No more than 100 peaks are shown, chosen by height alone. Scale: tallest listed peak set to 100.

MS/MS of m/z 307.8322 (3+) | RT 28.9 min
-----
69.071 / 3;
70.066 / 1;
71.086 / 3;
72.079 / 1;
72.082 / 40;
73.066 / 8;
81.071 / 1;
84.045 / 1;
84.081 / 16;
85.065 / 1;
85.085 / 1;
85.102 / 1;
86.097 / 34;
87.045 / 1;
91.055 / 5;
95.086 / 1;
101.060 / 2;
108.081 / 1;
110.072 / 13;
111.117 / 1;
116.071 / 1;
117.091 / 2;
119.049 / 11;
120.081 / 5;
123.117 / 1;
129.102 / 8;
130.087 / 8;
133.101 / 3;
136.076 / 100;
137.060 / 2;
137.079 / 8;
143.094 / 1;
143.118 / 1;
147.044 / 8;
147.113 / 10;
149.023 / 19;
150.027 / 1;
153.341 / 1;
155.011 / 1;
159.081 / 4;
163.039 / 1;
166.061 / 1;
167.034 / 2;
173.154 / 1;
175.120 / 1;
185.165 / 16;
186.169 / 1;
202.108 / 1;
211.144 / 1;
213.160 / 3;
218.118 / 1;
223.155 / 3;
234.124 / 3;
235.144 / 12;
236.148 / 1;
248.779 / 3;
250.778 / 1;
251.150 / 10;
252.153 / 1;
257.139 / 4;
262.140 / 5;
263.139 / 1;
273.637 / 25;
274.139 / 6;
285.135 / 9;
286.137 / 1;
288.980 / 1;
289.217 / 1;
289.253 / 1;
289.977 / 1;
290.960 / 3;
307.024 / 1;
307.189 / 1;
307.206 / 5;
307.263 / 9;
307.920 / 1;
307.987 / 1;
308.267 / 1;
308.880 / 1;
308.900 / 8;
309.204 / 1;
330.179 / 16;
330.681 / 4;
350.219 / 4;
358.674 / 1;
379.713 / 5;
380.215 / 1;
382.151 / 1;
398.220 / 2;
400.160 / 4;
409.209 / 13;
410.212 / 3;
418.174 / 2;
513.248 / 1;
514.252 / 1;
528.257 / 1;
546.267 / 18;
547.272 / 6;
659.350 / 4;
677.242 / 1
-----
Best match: YVLHFDK
Probability: 99%
Modified residues: none | Molecular formula: C45H64N10O11 | Mass error: -0.9 ppm | Share of listed intensity explained: 74% | Bonds covered: 6 of 6 | Protein's organism: Cupriavidus necator | Neutral mass: 920.475 Da | Order not shown by the fragments: none
Fragment assignments:
y1	147.113
y2	262.140
y3	409.209
y4	546.267
y4 2+	273.637
y5	659.350
y5 2+	330.179
y6 2+	379.713
b2	263.139
y1-H2O	129.102
y1-NH3	130.087
y4-H2O	528.257
a2	235.144
VL-CO internal	185.165
VL internal	213.160
LH-CO internal	223.155
LH internal	251.150
HF-CO internal	257.139
HF internal	285.135
VLH internal	350.219
LHF internal	398.220
HFD internal	400.160
LHFD internal	513.248
imm(V)	72.082
imm(K-NH3)	84.081
imm(L/I)	86.097
imm(H)	110.072
imm(F)	120.081
imm(Y)	136.076
imm(K-NH3) M+1	85.085
imm(Y) M+1	137.079
VL-CO internal M+1	186.169
a2 M+1	236.148
LH internal M+1	252.153
y4 2+ M+1	274.139
HF internal M+1	286.137
y5 2+ M+1	330.681
y6 2+ M+1	380.215
y3 M+1	410.212
y4 M+1	547.272

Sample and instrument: The sample was sourced from Cupriavidus necator H16. The sample: strain: H16 (DSM 428); genome: GCA_000009285.2; material: whole cells; setting: chemostat steady state; medium: minimal medium, ammonium limitation (fructose carbon source); dilution rate: 0.20 per hour. Digestion enzyme: trypsin. The measurements used Q Exactive HF as the mass spectrometer and HCD for fragmentation.